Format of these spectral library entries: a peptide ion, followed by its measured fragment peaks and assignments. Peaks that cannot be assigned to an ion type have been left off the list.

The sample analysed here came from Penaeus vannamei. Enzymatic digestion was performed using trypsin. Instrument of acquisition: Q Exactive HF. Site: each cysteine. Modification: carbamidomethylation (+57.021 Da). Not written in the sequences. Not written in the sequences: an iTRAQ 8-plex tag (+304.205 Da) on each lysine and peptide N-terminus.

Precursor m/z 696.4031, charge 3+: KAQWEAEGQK
  mz = 159.092; int = 153; annotation = Imm-W
  mz = 305.209; int = 411; annotation = whole tag
  mz = 369.257; int = 593; annotation = b_1^2+
  mz = 404.775; int = 290; annotation = b_2^2+
  mz = 451.315; int = 664; annotation = y_1
  mz = 468.805; int = 999; annotation = b_3^2+
  mz = 561.845; int = 390; annotation = b_4^2+
  mz = 626.365; int = 807; annotation = b_5^2+
  mz = 636.396; int = 580; annotation = y_3
  mz = 661.884; int = 477; annotation = b_6^2+
  mz = 690.723; int = 272; annotation = p-NH3^3+
  mz = 726.406; int = 335; annotation = b_7^2+
  mz = 754.919; int = 143; annotation = b_8^2+
  mz = 765.437; int = 198; annotation = y_4
  mz = 818.946; int = 202; annotation = b_9^2+
  mz = 836.476; int = 395; annotation = y_5
  mz = 1151.594; int = 170; annotation = y_7
Confidence: confident

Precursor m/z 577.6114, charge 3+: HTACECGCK
  mz = 110.072; int = 462; annotation = Imm-H
  mz = 133.043; int = 888; annotation = Imm-C(cam)
  mz = 221.639; int = 607; annotation = b_1^2+
  mz = 263.157; int = 734; annotation = b_2-H2O^2+
  mz = 272.162; int = 791; annotation = b_2^2+
  mz = 290.080; int = 288; annotation = internal CE
  mz = 298.675; int = 540; annotation = b_3-H2O^2+
  mz = 305.210; int = 367; annotation = whole tag
  mz = 307.681; int = 509; annotation = b_3^2+
  mz = 387.696; int = 508; annotation = b_4^2+
  mz = 414.274; int = 294; annotation = a_1
  mz = 442.270; int = 762; annotation = b_1
  mz = 451.316; int = 999; annotation = y_1
  mz = 452.218; int = 439; annotation = b_5^2+
  mz = 532.234; int = 166; annotation = b_6^2+
  mz = 543.319; int = 167; annotation = b_2
  mz = 596.345; int = 163; annotation = b_3-H2O
  mz = 611.346; int = 406; annotation = y_2
  mz = 614.355; int = 358; annotation = b_3
  mz = 668.368; int = 955; annotation = y_3
  mz = 828.399; int = 497; annotation = y_4
  mz = 903.428; int = 200; annotation = b_5
  mz = 957.440; int = 180; annotation = y_5
Confidence: confident